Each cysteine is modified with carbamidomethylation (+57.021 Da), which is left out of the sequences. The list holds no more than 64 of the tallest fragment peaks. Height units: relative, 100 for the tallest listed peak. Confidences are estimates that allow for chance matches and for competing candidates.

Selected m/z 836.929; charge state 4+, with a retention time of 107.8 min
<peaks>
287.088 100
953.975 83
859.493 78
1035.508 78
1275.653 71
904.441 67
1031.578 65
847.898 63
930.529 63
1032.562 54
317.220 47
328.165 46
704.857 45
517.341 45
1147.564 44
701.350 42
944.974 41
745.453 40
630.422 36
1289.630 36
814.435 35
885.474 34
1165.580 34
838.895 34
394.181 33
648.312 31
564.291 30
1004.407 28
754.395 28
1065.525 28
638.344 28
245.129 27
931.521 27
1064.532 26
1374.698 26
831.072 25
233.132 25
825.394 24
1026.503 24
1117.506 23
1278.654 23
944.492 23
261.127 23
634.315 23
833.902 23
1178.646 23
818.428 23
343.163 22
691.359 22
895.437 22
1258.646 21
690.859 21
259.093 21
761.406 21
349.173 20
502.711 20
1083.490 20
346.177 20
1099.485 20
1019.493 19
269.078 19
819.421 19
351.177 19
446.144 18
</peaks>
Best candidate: not identified

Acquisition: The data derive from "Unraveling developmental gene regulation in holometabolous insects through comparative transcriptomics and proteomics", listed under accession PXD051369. In terms of species, the sample is from Bombyx mori. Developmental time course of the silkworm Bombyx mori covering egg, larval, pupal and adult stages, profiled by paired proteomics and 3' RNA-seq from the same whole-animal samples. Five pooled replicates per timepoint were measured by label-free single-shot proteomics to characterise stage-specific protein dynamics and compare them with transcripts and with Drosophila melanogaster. Conditions of this sample: material: whole animal; time: pupa, day 3 post-pupation; stage: pupa. Digestion protease: trypsin. MS2 spectra: HCD, acquired on Orbitrap Exploris 480.